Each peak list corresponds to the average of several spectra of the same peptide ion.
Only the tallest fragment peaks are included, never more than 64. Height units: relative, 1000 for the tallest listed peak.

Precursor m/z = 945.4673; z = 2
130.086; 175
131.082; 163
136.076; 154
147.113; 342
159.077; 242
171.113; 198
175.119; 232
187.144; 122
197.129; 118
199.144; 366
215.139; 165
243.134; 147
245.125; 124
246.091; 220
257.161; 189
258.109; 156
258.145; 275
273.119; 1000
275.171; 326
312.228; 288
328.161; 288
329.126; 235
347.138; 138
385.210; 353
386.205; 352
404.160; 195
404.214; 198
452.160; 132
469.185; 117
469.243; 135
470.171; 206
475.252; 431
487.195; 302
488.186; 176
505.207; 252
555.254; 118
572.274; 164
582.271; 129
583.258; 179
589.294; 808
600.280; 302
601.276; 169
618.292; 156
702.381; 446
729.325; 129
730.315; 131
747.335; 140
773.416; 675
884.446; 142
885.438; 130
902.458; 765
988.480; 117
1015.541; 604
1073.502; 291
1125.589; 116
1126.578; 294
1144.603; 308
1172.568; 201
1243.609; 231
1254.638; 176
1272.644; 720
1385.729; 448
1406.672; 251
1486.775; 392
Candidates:
* SANMTLEQLEALNAEQK (very high, 99%)
Modified residues: none
Chemical formula: C78H132N22O30S
Cleavages seen: 15 of 16
Residues the ladder does not order: S1-A2
Peak identities: 273.119 is b(3), 589.294 is y(5), 902.458 is y(8), 1272.644 is y(11), 773.416 is y(7), 1015.541 is y(9), 1385.729 is y(12), 702.381 is y(6), 475.252 is y(4), 386.205 is y(3)-H2O, 147.113 is y(1), 275.171 is y(2), 487.195 is b(5)-H2O, 600.280 is b(6)-H2O, 1126.578 is y(10)-NH3, 258.145 is y(2)-NH3, 505.207 is b(5), 159.077 is b(2), 329.126 is internal NMT-H2O, 246.091 is internal NM, 404.214 is y(3), 404.160 is b(4), 257.161 is y(2)-H2O, 1254.638 is y(11)-H2O, 488.186 is b(5)-NH3, 130.086 is y(1)-NH3, 601.276 is b(6)-H2O isotope, 215.139 is internal TL, 131.082 is a(2), 258.109 is internal EQ, 618.292 is b(6), 243.134 is internal LE, 884.446 is y(8)-H2O, 747.335 is b(7), 347.138 is internal NMT, 730.315 is b(7)-NH3, 885.438 is y(8)-NH3, 729.325 is b(7)-H2O, 245.125 is a(3), 187.144 is internal TL-CO, 197.129 is internal TL-H2O, 988.480 is b(9), 1125.589 is y(10)-H2O

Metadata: Sampled organism(s): Escherichia coli. Which fragmentation method? HCD.